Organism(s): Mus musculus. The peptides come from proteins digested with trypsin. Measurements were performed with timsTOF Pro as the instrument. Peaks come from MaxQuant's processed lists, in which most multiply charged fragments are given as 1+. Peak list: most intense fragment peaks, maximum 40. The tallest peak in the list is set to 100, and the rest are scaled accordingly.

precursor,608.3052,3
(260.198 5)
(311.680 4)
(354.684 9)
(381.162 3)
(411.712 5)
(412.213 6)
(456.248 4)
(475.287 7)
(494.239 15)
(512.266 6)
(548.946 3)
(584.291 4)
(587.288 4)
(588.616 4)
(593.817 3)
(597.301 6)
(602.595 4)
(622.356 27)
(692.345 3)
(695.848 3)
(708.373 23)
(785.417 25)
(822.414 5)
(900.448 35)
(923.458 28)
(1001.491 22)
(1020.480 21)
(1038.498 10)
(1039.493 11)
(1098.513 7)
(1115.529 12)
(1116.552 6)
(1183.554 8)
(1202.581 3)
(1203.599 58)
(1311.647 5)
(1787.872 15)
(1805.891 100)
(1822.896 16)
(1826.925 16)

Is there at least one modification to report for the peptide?
Yes, the peptide bears hydroxyisobutyrylation on K6.

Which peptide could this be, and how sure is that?
HDGALK[hydroxyisobutyryl]NTDYFSQLK
Estimated confidence: high, 90%
Other contenders: none in contention

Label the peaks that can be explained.
ion	m/z
y2	260.198
y4	475.287
y5	622.356
y5^2+	311.680
y6	785.417
y7	900.448
y8	1001.491
y9	1115.529
b5	494.239
b6	708.373
b6^2+	354.684
b7	822.414
b7^2+	411.712
b8	923.458
b9	1038.498
y9-17	1098.513
y10-18	1311.647
b9-18	1020.480
b10-18	1183.554
precursor	1822.896
b9 isotope	1039.493

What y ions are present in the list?
y2, y4, y5, y6, y7, y8 and y9.

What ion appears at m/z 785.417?
The identity of the m/z 785.417 peak is y6: the last 6 residues (YFSQLK), charge 1+.

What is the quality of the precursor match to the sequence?
theoretical_mz=608.3039; error=+2.2 ppm.